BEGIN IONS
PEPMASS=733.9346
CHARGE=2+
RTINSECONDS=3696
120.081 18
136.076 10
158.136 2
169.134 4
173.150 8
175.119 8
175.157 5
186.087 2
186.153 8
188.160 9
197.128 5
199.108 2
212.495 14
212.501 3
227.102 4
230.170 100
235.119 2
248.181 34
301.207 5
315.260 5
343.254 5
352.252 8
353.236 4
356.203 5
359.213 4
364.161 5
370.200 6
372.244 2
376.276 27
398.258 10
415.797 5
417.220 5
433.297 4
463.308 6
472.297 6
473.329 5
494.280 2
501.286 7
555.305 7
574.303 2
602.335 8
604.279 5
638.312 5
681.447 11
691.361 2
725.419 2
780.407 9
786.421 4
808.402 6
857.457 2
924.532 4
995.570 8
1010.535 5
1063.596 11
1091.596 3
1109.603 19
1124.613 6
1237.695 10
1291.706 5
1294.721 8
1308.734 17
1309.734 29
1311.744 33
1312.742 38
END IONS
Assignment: no confident match
Neutral mass: 1465.855 Da

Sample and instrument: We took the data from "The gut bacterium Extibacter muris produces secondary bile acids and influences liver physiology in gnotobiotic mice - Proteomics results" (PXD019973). Taxon: Mus musculus. Protein cleavage by trypsin. Acquisition instrument: Q Exactive HF.